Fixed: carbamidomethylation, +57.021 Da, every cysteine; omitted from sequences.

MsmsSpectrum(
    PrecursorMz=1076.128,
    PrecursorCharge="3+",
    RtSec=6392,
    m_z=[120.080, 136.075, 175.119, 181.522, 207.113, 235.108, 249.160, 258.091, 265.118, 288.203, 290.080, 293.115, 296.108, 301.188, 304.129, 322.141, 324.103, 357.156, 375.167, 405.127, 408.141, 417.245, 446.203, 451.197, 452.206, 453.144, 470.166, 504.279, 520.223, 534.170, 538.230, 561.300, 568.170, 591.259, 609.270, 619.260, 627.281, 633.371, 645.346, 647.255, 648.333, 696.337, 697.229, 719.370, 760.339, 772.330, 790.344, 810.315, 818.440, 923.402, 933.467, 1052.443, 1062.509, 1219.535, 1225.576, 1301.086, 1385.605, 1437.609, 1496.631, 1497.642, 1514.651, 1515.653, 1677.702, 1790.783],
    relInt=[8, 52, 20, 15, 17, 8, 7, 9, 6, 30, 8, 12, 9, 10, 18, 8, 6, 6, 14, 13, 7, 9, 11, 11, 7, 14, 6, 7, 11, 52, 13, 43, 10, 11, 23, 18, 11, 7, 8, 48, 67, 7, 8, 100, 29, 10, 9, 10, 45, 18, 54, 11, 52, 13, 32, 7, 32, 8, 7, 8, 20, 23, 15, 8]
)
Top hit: AYSASFYPCM(+15.99)EILYECYEDVASGSEIR (near certain)
PTMs: oxidation on M10
Chemical formula: C141H204N32O49S3
Monoisotopic mass: 3225.3617 Da
Bond coverage: 19 of 26
Stretches of unproven order: A1-Y2, A4-F6, P8-I12
Explained peaks: y7 at 719.37; y6 at 648.33; y9 at 933.47; y10 at 1062.51; internal-PCM(+15.99)E at 534.17; immonium Y at 136.08; internal-PCM(+15.99)EI at 647.26; y8 at 818.44; y5 at 561.30; y11 at 1225.58; y12 at 1385.61; y2 at 288.20; internal-PCM(+15.99)EIL at 760.34; y13 iso1 at 1515.65; b6-18 at 609.27; y13 at 1514.65; y1 at 175.12; b3-18 at 304.13; a2 at 207.11; y14 at 1677.70; b4-18 at 375.17; internal-YEC at 453.14; internal-PCM(+15.99) at 405.13; internal-YE at 293.12; b6 at 627.28; b7-18 at 772.33; internal-CYED at 568.17; y3 at 417.25; b7 at 790.34; internal-PC at 258.09; internal-CY-28 at 296.11; b3 at 322.14; internal-EC at 290.08; b2 at 235.11; y15 at 1790.78; immonium F at 120.08; internal-YED at 408.14; y4 at 504.28; y25^2 at 1496.63; internal-CY at 324.10; internal-YE-28 at 265.12

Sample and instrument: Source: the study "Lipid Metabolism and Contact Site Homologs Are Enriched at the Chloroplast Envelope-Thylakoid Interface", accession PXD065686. The sample is from Lathyrus oleraceus. The sample: material: chloroplast membrane fraction; extract: sucrose gradient membrane fraction, in-gel tryptic digest. The proteins underwent trypsin digestion. Measured on Orbitrap Eclipse.